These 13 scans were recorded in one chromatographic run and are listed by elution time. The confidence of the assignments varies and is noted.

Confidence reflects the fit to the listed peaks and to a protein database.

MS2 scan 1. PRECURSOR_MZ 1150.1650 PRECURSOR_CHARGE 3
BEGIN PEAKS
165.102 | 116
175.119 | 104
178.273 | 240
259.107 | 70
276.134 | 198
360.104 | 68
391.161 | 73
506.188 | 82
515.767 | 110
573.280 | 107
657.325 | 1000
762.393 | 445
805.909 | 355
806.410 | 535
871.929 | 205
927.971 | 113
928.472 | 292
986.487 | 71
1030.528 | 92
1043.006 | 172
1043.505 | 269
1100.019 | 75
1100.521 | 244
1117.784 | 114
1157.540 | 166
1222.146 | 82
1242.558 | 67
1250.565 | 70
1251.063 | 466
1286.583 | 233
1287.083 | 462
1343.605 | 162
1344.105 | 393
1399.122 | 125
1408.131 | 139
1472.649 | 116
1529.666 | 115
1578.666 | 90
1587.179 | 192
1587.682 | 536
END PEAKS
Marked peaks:
- y1, 175.119
- y8, 1030.528
- y8^2, 515.767
- y9^2, 573.280
- y11^2, 657.325
- y13^2, 762.393
- y14^2, 805.909
- y16^2, 927.971
- y18^2, 1043.006
- y19^2, 1100.521
- y22^2, 1251.063
- y23^2, 1286.583
- y24^2, 1343.605
- y27^2, 1529.666
- y28^2, 1587.179
- b2, 276.134
- b3, 391.161
- b4, 506.188
- y25-17^2, 1399.122
- y28-17^2, 1578.666
- b2-17, 259.107
- internal DDE, 360.104
- y14^2 isotope, 806.410
- y18^2 isotope, 1043.505
- y23^2 isotope, 1287.083
- y24^2 isotope, 1344.105
- y28^2 isotope, 1587.682
First choice: FQDDEQNAGEDDN[+0.9840]DIMSPLPADEEAELQRR
Estimated probability: 80%
Other contenders: anything else (20%)

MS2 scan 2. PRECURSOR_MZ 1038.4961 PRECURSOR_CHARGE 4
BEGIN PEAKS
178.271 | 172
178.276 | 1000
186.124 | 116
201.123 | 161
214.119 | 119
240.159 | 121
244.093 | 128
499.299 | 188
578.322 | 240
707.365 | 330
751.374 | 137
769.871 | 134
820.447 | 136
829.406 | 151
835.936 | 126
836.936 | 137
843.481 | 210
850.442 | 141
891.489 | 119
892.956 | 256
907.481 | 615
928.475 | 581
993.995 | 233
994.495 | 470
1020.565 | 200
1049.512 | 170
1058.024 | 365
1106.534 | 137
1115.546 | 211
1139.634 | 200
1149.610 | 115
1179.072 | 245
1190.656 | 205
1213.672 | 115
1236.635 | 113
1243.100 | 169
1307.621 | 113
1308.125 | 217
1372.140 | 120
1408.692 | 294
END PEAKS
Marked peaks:
- b7, 751.374
- b8, 850.442
- b11, 1190.656
- b16^2, 835.936
- b17^2, 892.956
- b18^2, 928.475
- b19^2, 993.995
- b20^2, 1058.024
- b22^2, 1179.072
- b23^2, 1243.100
- b24^2, 1307.621
- b25^2, 1372.140
- b20-17^2, 1049.512
- b21-17^2, 1106.534
- a2, 201.123
- b19^2 isotope, 994.495
- b24^2 isotope, 1308.125
First choice: DISIANHVINIHTGNANAMQNQQEEN[+0.9840]GSEISIEKM[+15.9949]KR
Estimated probability: 85%
Other contenders: anything else (15%)
Precursor error: -6.1 ppm
Protein match: Minichromosome maintenance protein 5 (MCM5, P29496)
Species: Saccharomyces cerevisiae
Order taken from the database: D1-H7, I9-I11, H12-A16, N21-Q22, N26-R37

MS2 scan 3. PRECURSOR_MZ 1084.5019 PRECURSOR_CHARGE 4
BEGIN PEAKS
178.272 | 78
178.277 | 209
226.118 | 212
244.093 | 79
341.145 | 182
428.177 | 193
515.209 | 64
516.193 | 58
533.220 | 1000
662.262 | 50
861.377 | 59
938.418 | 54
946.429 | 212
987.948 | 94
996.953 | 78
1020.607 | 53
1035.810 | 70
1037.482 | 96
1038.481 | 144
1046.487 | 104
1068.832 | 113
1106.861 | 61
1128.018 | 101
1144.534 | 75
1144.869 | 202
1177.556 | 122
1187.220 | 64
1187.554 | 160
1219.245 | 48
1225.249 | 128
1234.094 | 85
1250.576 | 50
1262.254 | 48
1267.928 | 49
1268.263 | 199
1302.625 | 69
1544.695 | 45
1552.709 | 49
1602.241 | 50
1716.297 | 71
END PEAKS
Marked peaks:
- y5, 533.220
- y6, 662.262
- b10, 1250.576
- b14^2, 861.377
- b15^2, 946.429
- b16^2, 996.953
- b17^2, 1046.487
- b18^2, 1128.018
- b19^2, 1177.556
- b20^2, 1234.094
- b21^2, 1302.625
- b25^2, 1552.709
- b26^2, 1602.241
- b28^2, 1716.297
- b28^3, 1144.534
- b29^3, 1187.220
- b31^3, 1267.928
- y5-18, 515.209
- y5-17, 516.193
- b16-18^2, 987.948
- b17-18^2, 1037.482
- internal PQ, 226.118
- internal EN, 244.093
- internal PQD, 341.145
- internal PQDS, 428.177
- b28^3 isotope, 1144.869
- b29^3 isotope, 1187.554
- b31^3 isotope, 1268.263
First choice: HNLRDLENEENENNK[+42.0106]TVYVIHPNC[+57.0215]EVLDQLEPQDSS selected as M+1
Estimated probability: 85%
Other contenders: anything else (15%)
Protein match: DNA replication licensing factor MCM6 (MCM6, P53091)
Species: Saccharomyces cerevisiae
Order taken from the database: H1-E10, N11-N14, P22-E25, L27-D28, P32-S36

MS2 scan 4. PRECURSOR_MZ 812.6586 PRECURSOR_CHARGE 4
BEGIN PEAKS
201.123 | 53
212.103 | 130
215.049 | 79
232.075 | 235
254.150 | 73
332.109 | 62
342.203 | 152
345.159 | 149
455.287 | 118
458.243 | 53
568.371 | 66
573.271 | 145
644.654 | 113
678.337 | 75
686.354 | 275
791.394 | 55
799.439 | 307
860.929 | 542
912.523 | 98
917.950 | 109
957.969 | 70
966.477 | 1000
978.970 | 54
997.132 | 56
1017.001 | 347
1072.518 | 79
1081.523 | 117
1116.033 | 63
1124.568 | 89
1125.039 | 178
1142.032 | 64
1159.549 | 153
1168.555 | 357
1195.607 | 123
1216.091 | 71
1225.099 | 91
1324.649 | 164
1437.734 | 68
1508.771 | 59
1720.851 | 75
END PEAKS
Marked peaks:
- y10, 1124.568
- y11, 1195.607
- y12, 1324.649
- y13, 1437.734
- y14, 1508.771
- y16, 1720.851
- y16^2, 860.929
- y17^2, 917.950
- y18^2, 966.477
- y18^3, 644.654
- y19^2, 1017.001
- y19^3, 678.337
- y20^2, 1081.523
- y21^2, 1125.039
- y22^2, 1168.555
- y23^2, 1225.099
- b2, 232.075
- b3, 345.159
- b4, 458.243
- b5, 573.271
- b6, 686.354
- b7, 799.439
- b8, 912.523
- y18-17^2, 957.969
- y20-18^2, 1072.518
- y21-18^2, 1116.033
- y22-18^2, 1159.549
- y23-18^2, 1216.091
- internal LS, 201.123
- internal PN, 212.103
- internal ILD, 342.203
- internal ILDI, 455.287
First choice: AC[+57.0215]ILDILLSSETPNPDAIEASN[-17.0265]GTIQEHKK
Estimated probability: 55%
Other contenders: AC[+57.0215]ILDILLSSETPNPDAIEASNGTIQ[-17.0265]EHKK (10%); anything else (35%)

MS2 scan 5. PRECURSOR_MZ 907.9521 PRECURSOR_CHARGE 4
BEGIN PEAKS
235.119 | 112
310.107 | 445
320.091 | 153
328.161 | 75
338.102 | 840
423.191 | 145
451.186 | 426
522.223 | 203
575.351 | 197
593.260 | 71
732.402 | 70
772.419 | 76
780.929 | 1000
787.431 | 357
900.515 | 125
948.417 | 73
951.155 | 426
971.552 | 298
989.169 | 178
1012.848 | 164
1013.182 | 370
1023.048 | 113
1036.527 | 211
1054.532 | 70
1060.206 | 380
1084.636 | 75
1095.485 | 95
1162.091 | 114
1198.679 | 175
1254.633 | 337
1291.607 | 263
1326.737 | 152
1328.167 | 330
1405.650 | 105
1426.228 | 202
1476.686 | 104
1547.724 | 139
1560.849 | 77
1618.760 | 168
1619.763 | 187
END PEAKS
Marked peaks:
- y5, 575.351
- y7, 787.431
- y8, 900.515
- y9, 971.552
- y10, 1084.636
- y11, 1198.679
- y12, 1326.737
- y13^2, 732.402
- y14, 1560.849
- y14^2, 780.929
- y18^2, 1023.048
- y20^2, 1162.091
- y22^2, 1254.633
- y23^2, 1328.167
- y25^2, 1426.228
- y25^3, 951.155
- y26^3, 989.169
- y27^3, 1012.848
- y28^3, 1036.527
- y29^3, 1060.206
- b3, 338.102
- b4, 451.186
- b5, 522.223
- b6, 593.260
- y14-17^2, 772.419
- b3-18, 320.091
- a3, 310.107
- a4, 423.191
- internal PH, 235.119
- internal AAAN, 328.161
- y27^3 isotope, 1013.182
First choice: C[+47.9847]SVIAAANPVFGQYDVNRDPHQNIALPDSLLSR
Estimated probability: 85%
Other contenders: anything else (15%)
Precursor error: +1.5 ppm
Protein match: DNA replication licensing factor MCM3 (MCM3, P24279)
Species: Saccharomyces cerevisiae
Order taken from the database: C1-V3, P9-V10, G12-Q13, Y14-D15, V16-D19, P27-D28, S29-R33

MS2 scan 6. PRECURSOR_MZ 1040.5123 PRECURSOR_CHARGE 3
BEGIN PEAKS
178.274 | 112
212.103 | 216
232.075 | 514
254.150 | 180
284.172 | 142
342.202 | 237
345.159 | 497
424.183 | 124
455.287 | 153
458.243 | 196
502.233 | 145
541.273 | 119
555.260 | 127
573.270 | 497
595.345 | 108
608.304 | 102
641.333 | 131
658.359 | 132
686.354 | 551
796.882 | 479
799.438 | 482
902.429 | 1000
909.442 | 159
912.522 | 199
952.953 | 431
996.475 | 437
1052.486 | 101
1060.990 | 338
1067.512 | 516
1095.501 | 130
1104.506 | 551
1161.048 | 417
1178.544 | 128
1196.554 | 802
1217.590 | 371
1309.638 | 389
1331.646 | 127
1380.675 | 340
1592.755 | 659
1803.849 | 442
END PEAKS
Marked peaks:
- y2, 284.172
- y4, 541.273
- y8, 909.442
- y9, 996.475
- y10, 1067.512
- y11, 1196.554
- y12, 1309.638
- y13, 1380.675
- y15, 1592.755
- y15^2, 796.882
- y17, 1803.849
- y17^2, 902.429
- y18^2, 952.953
- y20^2, 1060.990
- y21^2, 1104.506
- y22^2, 1161.048
- y23^2, 1217.590
- y25^2, 1331.646
- b2, 232.075
- b3, 345.159
- b4, 458.243
- b5, 573.270
- b6, 686.354
- b7, 799.438
- b8, 912.522
- y11-18, 1178.544
- y20-17^2, 1052.486
- y21-18^2, 1095.501
- b5-18, 555.260
- a6, 658.359
- internal PN, 212.103
- internal ILD, 342.202
- internal PNPD, 424.183
- internal ILDI, 455.287
- internal C[+57.0215]ILD, 502.233
- internal PNPDAI, 608.304
First choice: AC[+57.0215]ILDILLSSETPNPDAIEASN[-17.0265]GTIQEHK
Estimated probability: 70%
Other contenders: anything else (30%)

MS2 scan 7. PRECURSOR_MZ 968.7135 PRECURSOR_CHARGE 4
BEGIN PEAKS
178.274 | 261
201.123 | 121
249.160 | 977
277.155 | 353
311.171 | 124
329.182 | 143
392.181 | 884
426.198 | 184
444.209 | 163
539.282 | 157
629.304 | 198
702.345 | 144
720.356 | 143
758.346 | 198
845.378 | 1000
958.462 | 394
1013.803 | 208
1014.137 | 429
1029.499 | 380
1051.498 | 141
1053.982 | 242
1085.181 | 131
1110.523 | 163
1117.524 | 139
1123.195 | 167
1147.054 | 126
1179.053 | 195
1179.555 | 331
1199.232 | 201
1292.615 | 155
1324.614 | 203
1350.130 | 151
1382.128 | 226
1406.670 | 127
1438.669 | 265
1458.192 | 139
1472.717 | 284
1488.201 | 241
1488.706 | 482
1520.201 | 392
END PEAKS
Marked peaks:
- y4, 629.304
- y5, 758.346
- y6, 845.378
- y7, 958.462
- y8, 1029.499
- y13, 1488.706
- y18^2, 1053.982
- y19^2, 1110.523
- y20^2, 1179.053
- y22^2, 1324.614
- y23^2, 1382.128
- y24^2, 1438.669
- y25^2, 1520.201
- y25^3, 1013.803
- y26^3, 1051.498
- y27^3, 1085.181
- y28^3, 1123.195
- y30^3, 1199.232
- b2, 277.155
- b3, 392.181
- b6, 720.356
- y20-64^2, 1147.054
- y22-64^2, 1292.615
- y23-64^2, 1350.130
- y24-64^2, 1406.670
- y25-64^2, 1488.201
- b6-18, 702.345
- a2, 249.160
- internal LS, 201.123
- internal LNT-18, 311.171
- internal LNT, 329.182
- internal DLNT, 444.209
- y25^3 isotope, 1014.137
- y20^2 isotope, 1179.555
First choice: IYDLNTIYIDYQHLSMREN[+0.9840]GALAM[+15.9949]AISEQYYR
Estimated probability: 60%
Other contenders: IYDLNTIYIDYQHLSM[+15.9949]REN[+0.9840]GALAMAISEQYYR (35%)
Protein match: DNA replication licensing factor MCM6 (MCM6, P53091)
Species: Saccharomyces cerevisiae

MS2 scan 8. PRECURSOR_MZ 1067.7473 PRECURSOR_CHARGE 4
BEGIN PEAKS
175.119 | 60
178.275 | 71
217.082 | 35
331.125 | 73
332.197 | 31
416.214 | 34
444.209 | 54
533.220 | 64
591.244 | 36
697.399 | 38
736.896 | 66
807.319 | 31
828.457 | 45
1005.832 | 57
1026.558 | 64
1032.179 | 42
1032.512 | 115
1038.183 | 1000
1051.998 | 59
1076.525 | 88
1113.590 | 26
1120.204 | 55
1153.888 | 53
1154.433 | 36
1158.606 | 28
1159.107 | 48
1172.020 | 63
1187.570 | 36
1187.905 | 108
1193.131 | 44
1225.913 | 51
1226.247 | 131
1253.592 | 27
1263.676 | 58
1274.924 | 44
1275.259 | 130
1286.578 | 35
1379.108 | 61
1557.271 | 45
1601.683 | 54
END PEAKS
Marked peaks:
- y1, 175.119
- y12^2, 736.896
- y26^3, 1005.832
- y27^3, 1038.183
- y28^3, 1076.525
- y29^3, 1120.204
- y30^3, 1153.888
- y31^3, 1187.570
- y32^3, 1225.913
- y33^3, 1274.924
- b2, 217.082
- b3, 331.125
- b4, 444.209
- b5, 591.244
- b7, 807.319
- b10, 1154.433
- a4, 416.214
- y31^3 isotope, 1187.905
- y32^3 isotope, 1226.247
- y33^3 isotope, 1275.259
First choice: SENLM[+15.9949]DTTMDPPSSMNDALREVVEDETELFPPNLTRR selected as M+2
Estimated probability: 65%
Other contenders: SENLM[+15.9949]DTTMDPPSSMN[+0.9840]DALREVVEDETELFPPNLTRR selected as M+1 (15%); SENLM[+15.9949]DTTMDPPSSMNDALREVVEDETELFPPN[+0.9840]LTRR selected as M+1 (5%)
Protein match: DNA replication licensing factor MCM7 (MCM7, P38132)
Species: Saccharomyces cerevisiae

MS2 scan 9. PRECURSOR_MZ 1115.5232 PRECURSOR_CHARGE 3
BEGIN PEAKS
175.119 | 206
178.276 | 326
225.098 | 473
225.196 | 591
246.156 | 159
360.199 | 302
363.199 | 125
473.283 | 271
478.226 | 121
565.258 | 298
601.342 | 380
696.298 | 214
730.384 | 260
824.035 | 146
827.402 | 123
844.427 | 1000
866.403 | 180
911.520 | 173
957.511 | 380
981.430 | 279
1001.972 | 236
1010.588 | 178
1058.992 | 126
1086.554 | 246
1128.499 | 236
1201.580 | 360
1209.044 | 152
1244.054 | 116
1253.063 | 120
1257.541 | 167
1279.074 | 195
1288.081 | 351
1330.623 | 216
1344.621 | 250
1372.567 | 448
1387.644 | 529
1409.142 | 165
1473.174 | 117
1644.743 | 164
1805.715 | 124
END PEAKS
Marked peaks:
- y1, 175.119
- y3, 363.199
- y4, 478.226
- y5, 565.258
- y6, 696.298
- y7, 866.403
- y8, 981.430
- y9, 1128.499
- y10, 1257.541
- y11, 1372.567
- y14, 1805.715
- b9, 911.520
- b10, 1010.588
First choice: QLVLESGALVLSDGGVC[+57.0215]C[+57.0215]IDEFDK[+42.0106]MSDSTR selected as M+1
Estimated probability: 90%
Protein match: DNA replication licensing factor MCM4 (MCM4, P30665)
Species: Saccharomyces cerevisiae
Order taken from the database: Q1-L9, L11-V16, C17-I19, S28-T29

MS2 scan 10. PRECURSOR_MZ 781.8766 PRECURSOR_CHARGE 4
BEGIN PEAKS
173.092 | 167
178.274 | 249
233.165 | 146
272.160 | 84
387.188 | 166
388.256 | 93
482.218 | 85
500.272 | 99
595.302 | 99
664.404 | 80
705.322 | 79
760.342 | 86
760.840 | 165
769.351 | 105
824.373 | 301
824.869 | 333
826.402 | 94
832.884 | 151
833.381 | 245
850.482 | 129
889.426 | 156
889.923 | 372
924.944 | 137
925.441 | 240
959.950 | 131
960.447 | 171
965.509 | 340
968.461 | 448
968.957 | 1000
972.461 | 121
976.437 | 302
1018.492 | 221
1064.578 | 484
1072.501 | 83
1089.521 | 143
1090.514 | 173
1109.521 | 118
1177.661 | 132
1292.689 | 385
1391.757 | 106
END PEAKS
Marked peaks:
- y3, 482.218
- y4, 595.302
- y7, 972.461
- y8, 1109.521
- y11^2, 705.322
- y12^2, 769.351
- y13^2, 833.381
- y14^2, 889.923
- y15^2, 925.441
- y16^2, 968.957
- y17^2, 1018.492
- b9, 976.437
- b10, 1089.521
- y12-18^2, 760.342
- y12-17^2, 760.840
- y13-18^2, 824.373
- y13-17^2, 824.869
- y16-18^2, 959.950
- y16-17^2, 960.447
- b10-17, 1072.501
- a2, 233.165
- internal SAI, 272.160
First choice: FLQGTQADDLVSAIQQN[+0.9840]ANHFTELFC[+57.0215]R
Estimated probability: 45%
Other contenders: FLQGTQADDLVSAIQQNAN[+0.9840]HFTELFC[+57.0215]R (40%); anything else (15%)
Protein match: DNA replication licensing factor MCM7 (MCM7, P38132)
Species: Saccharomyces cerevisiae

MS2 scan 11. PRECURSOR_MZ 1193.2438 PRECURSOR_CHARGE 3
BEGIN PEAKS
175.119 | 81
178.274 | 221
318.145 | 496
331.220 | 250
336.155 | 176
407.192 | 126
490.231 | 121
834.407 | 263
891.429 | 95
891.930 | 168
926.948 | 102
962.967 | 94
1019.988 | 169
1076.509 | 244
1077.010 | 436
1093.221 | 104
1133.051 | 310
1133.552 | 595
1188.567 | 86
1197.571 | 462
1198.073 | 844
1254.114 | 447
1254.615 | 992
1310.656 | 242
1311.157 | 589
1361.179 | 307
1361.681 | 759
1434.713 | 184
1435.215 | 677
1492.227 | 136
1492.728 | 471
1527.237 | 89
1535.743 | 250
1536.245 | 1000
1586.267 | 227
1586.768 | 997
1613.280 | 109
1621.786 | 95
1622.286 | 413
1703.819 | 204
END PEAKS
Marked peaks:
- y1, 175.119
- y2, 331.220
- y13^2, 834.407
- y14^2, 891.429
- y15^2, 926.948
- y18^2, 1076.509
- y19^2, 1133.051
- y20^2, 1197.571
- y21^2, 1254.114
- y22^2, 1310.656
- y23^2, 1361.179
- y24^2, 1434.713
- y25^2, 1492.227
- y26^2, 1535.743
- y27^2, 1586.267
- y28^2, 1621.786
- b3, 336.155
- b4, 407.192
- y20-18^2, 1188.567
- y26-17^2, 1527.237
- y28-17^2, 1613.280
- b3-18, 318.145
- b5-18, 490.231
- y14^2 isotope, 891.930
- y18^2 isotope, 1077.010
- y19^2 isotope, 1133.552
- y20^2 isotope, 1198.073
- y21^2 isotope, 1254.615
- y22^2 isotope, 1311.157
- y23^2 isotope, 1361.681
- y25^2 isotope, 1492.728
First choice: ATYATSDFTLLELNNAANPAFNLFWAGW[+31.9898]DRR
Estimated probability: 40%
Other contenders: ATYATSDFTLLELNNAANPAFNLFW[+31.9898]AGWDRR (40%); anything else (20%)

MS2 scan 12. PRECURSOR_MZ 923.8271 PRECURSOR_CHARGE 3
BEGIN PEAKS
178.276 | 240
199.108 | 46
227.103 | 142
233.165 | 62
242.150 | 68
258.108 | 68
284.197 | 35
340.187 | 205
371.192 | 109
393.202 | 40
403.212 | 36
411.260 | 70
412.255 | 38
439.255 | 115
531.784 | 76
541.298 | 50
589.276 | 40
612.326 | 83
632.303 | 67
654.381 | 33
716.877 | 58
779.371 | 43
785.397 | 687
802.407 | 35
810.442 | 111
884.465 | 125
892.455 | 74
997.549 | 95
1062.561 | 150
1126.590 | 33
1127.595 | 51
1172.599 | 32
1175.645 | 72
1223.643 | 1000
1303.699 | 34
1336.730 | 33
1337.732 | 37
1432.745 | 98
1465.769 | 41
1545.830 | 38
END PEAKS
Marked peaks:
- y3, 403.212
- y5, 589.276
- y7, 785.397
- y7^2, 393.202
- y8, 884.465
- y9, 997.549
- y10, 1126.590
- y11, 1223.643
- y11^2, 612.326
- y12, 1336.730
- y13, 1465.769
- b5, 632.303
- b6, 779.371
- b7, 892.455
- b8, 1062.561
- b8^2, 531.784
- b9, 1175.645
- b10, 1303.699
- b11, 1432.745
- b11^2, 716.877
- b12, 1545.830
- a2, 233.165
- internal PE-28, 199.108
- internal PE, 227.103
- internal LQ, 242.150
- internal QE, 258.108
- internal LK[+42.0106], 284.197
- internal EIP, 340.187
- internal LQE, 371.192
- internal K[+42.0106]LQ, 412.255
- internal PELV, 439.255
- internal K[+42.0106]LQE, 541.298
- y10 isotope, 1127.595
- y12 isotope, 1337.732
First choice: FIDQQFLK[+42.0106]LQEIPELVPVGEMPR selected as M+1
Estimated probability: 99%
Protein match: Minichromosome maintenance protein 5 (MCM5, P29496)
Species: Saccharomyces cerevisiae
Order taken from the database: F1-Q5, P17-V18, G19-E20, M21-R23

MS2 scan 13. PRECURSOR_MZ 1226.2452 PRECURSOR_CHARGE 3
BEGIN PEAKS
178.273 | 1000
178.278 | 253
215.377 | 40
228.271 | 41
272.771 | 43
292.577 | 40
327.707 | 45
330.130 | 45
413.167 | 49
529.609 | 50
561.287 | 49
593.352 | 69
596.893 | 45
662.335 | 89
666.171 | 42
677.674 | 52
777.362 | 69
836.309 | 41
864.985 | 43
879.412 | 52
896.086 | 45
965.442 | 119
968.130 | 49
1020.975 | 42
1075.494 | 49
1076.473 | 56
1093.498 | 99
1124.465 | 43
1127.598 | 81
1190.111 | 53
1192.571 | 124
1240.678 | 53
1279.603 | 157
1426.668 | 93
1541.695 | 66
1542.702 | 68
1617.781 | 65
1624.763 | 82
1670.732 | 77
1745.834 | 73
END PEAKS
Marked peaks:
- y5, 561.287
- y6, 662.335
- y7, 777.362
- y9, 965.442
- y10, 1093.498
- y11, 1192.571
- y12, 1279.603
- y13, 1426.668
- y14, 1541.695
- y15, 1670.732
- b3, 330.130
- b14, 1617.781
- b15, 1745.834
- y10-18, 1075.494
- y10-17, 1076.473
- y18-18^2, 1020.975
- y14 isotope, 1542.702
First choice: VDDVTGEK[+42.0106]VREAFEQFLEDFSVQSTDTGEVEK selected as M+1
Estimated probability: 90%
Protein match: DNA replication licensing factor MCM6 (MCM6, P53091)
Species: Saccharomyces cerevisiae
Order taken from the database: V1-D3, V4-E14, F16-L17, S24-T25, G28-K32

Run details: Organism(s): Saccharomyces cerevisiae. BS3-crosslinked complex, glycerol gradient purified, acetone precipitated, reduced, alkylated, LysC/trypsin digested, C18 StageTip desalted, Superdex 30 SEC fractionated; nanoLC-MS/MS on Orbitrap Fusion Lumos. Experimental condition: run type: fraction series; material: purified MCM2-7 double hexamer-Sld3/Sld7 protein complex; treatment: BS3 crosslinking; dose: 5 mM BS3; extract: tryptic peptides, size exclusion enriched crosslinked peptides; fraction: SEC fraction 6. Proteolysis: trypsin. What were the spectra measured on? Orbitrap Fusion Lumos.